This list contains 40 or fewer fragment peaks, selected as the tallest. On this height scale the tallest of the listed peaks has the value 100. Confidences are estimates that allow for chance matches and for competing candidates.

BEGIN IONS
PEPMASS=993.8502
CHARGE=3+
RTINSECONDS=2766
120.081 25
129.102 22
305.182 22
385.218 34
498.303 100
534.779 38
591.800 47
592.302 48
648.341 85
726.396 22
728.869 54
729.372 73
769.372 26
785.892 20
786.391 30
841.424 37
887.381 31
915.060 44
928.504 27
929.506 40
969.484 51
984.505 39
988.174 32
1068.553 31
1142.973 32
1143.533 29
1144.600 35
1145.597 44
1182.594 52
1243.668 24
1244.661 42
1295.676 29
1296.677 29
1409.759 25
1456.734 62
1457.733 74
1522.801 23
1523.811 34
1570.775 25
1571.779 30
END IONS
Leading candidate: RLDIPMDQVNLLNPDFLSKFTSETGK as its M+1 isotope (strong, 90%)
Modified residues: none; Calculated mass: 2977.5219 Da; Explained intensity: 77%
Peaks accounted for:
immonium F	120.081
y1-H2O	129.102
y3	305.182
b3	385.218
b4	498.303
b9++	534.779
b10++	591.800
b10++ isotope	592.302
b11++	648.341
b6	726.396
y13++	728.869
y13++ isotope	729.372
y7	769.372
y14++	785.892
y14++ isotope	786.391
b7	841.424
b8	969.484
y9	984.505
b9	1068.553
b10	1182.594
y11	1244.661
b11	1295.676
b11 isotope	1296.677
y13	1456.734
y13 isotope	1457.733
b13	1522.801
b13 isotope	1523.811
y14	1570.775
y14 isotope	1571.779

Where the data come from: Taxonomy: Akkermansia muciniphila ATCC BAA-835. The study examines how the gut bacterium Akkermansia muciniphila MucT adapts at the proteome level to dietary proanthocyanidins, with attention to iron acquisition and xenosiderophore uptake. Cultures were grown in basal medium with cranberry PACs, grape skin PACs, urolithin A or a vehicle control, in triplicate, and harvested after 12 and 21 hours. Recorded for this sample: strain: MucT (ATCC BAA-835); material: cells; medium: basal medium; treatment: vehicle control; time: 12 h. Protease for the digest: trypsin. The peptide ions were fragmented by HCD; the mass spectrometer was Orbitrap Exploris 480.